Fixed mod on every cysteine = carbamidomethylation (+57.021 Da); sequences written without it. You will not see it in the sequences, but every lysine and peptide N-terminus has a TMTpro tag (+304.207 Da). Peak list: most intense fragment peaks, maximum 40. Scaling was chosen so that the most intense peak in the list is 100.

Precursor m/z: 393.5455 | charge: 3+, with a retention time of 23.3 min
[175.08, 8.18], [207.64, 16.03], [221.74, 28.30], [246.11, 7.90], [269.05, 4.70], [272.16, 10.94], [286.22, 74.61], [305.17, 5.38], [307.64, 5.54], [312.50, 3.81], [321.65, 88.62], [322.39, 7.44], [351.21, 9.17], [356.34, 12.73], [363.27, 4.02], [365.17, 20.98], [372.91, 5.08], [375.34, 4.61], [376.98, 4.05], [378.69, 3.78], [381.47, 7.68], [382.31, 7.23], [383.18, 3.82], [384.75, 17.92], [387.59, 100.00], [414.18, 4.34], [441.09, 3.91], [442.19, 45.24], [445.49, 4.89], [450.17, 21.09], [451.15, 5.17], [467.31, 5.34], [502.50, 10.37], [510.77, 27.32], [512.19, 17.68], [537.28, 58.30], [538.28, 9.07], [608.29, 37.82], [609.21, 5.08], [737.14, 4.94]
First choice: HEASGFAR
How sure: 0.99
Theoretical neutral mass: 1177.6165 Da; Error: -1.5 ppm; Explained intensity: 77%; Cleavages seen: 6 of 7; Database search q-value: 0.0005; Organism: Homo sapiens; Measured neutral mass: 1177.615 Da; Stretches of unproven order: G5-F6
Labelled peaks: 175.08 y1 | 246.11 y2 | 450.17 y4 | 537.28 y5 | 269.05 y5²⁺ | 608.29 y6 | 442.19 b1 | 221.74 b1²⁺ | 286.22 b2²⁺ | 321.65 b3²⁺ | 365.17 b4²⁺ | 467.31 b6²⁺ | 356.34 b4-H2O²⁺ | 384.75 b5-H2O²⁺ | 414.18 a1 | 387.59 p-H2O³⁺ | 451.15 y4+i | 538.28 y5+i | 609.21 y6+i

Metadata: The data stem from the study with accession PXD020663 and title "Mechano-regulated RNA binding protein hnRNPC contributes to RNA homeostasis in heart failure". The origin of the sample is Homo sapiens. Proteins were proteolysed with trypsin. Fragment spectra were generated by CID and measured on Orbitrap Fusion Lumos. Low-resolution MS/MS; allow 0.5 m/z on fragment masses.